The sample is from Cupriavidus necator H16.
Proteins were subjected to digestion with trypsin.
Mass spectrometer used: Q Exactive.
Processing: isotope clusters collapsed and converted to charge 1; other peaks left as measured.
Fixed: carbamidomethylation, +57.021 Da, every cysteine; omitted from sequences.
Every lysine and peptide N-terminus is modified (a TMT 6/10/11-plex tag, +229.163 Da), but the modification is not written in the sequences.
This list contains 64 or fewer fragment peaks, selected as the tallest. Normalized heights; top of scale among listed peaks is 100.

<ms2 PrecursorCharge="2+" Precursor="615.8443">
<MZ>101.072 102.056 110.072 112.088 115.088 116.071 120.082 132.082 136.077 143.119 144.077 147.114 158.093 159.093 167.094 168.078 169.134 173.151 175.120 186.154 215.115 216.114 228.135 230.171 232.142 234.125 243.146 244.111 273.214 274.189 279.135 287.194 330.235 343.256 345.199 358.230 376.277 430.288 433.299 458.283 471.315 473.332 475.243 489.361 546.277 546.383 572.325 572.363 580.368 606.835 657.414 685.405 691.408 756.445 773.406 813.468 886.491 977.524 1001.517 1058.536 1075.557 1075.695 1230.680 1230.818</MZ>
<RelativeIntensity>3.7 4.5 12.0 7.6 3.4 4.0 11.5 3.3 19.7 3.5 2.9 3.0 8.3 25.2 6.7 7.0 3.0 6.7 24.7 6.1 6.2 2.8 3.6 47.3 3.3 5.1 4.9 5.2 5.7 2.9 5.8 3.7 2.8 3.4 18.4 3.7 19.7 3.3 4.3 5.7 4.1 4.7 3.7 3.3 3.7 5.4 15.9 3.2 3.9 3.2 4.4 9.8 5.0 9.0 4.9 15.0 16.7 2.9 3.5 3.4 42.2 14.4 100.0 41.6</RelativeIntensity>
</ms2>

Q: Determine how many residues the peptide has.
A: The peptide is 9 residues long.

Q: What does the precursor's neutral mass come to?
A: Using (m/z − 1.00728) × 2, the mass is 1229.674 Da.

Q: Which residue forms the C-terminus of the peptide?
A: R, that is, arginine.

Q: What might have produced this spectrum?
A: DINLAGWGR
ID confidence: 99%

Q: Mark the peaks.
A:
m/z 112.088: R-NH3 immonium
m/z 158.093: y1-NH3
m/z 159.093: W immonium
m/z 175.120: y1
m/z 215.115: y2-NH3
m/z 230.171: tag ion
m/z 232.142: y2
m/z 345.199: b1
m/z 430.288: a2
m/z 458.283: b2
m/z 475.243: y4
m/z 546.277: y5
m/z 572.325: b3
m/z 606.835: precursor-H2O²⁺
m/z 657.414: a4
m/z 685.405: b4
m/z 756.445: b5
m/z 773.406: y7
m/z 813.468: b6
m/z 886.491: y8
m/z 1230.680: precursor

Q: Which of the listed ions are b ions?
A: b1, b2, b3, b4, b5 and b6.